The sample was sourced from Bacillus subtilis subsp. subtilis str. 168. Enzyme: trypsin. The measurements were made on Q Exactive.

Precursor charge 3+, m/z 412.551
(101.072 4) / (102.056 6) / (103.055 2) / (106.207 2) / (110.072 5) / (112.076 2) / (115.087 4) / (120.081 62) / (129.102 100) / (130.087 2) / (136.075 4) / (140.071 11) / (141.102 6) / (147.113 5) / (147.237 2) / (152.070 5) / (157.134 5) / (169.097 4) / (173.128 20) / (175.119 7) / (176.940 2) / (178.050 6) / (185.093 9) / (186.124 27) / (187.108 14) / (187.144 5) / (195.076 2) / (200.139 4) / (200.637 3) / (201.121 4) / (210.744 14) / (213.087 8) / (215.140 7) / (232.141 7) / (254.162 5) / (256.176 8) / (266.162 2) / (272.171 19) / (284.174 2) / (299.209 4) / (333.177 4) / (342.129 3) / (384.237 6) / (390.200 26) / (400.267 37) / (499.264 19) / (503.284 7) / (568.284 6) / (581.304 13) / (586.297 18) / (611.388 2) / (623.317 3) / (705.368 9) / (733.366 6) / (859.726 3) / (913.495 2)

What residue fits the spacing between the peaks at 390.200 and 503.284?
A difference of 113.084 is observed; it matches leucine or isoleucine (L/I), residue mass 113.084.

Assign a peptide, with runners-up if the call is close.
1) RVQDSFIGKGE [99%]

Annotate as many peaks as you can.
y3 at 333.177; y4 at 390.200; y5 at 503.284; b2 at 256.176; b3 at 384.237; b4 at 499.264; b5 at 586.297; b6 at 733.366; b5-H2O at 568.284; a6 at 705.368; int IGK at 299.209; Q immonium at 101.072; E immonium at 102.056; F immonium at 120.081